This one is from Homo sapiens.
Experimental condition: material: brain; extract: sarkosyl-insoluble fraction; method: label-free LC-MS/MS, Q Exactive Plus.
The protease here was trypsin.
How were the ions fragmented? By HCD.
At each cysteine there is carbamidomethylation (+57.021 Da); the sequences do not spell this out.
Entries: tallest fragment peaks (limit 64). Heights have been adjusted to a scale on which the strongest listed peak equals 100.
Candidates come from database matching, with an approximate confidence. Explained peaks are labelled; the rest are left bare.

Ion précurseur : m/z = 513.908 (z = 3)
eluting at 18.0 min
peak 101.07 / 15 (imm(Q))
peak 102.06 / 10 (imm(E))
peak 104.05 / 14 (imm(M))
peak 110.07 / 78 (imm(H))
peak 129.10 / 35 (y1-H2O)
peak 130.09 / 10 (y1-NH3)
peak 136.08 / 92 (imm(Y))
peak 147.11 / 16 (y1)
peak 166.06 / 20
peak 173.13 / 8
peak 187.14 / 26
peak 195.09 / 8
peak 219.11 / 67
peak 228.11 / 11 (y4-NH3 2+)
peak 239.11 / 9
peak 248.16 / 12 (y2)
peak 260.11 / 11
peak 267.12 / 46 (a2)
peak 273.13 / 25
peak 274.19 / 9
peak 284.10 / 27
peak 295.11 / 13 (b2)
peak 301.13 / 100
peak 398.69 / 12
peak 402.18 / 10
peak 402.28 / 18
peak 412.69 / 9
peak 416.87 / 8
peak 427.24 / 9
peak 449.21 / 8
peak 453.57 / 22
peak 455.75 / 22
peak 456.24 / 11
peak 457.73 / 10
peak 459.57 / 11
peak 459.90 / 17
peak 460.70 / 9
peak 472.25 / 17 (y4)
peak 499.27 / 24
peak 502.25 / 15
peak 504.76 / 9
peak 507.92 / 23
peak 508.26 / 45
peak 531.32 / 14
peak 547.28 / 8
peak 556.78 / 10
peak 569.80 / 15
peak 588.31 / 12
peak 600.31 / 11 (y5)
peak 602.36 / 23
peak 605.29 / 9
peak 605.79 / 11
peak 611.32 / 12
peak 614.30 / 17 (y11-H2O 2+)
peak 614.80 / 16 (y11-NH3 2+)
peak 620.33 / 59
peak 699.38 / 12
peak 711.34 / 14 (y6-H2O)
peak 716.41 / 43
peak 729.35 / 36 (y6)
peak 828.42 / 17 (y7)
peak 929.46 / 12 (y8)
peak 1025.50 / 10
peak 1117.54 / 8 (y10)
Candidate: YMQSTTVEQSHTK - 99%
Formula: C64H102N18O24S | Theoretical neutral mass: 1538.7035 Da | Explained intensity: 37% | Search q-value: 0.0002 | Neutral mass: 1538.702 Da
Likely co-fragmented peptide: YHTINGHNAEVRK/3 at m/z 513.60, with 301.13 (b2), 402.18 (b3), 402.28 (y3), 531.32 (y4), 602.36 (y5), 716.41 (y6)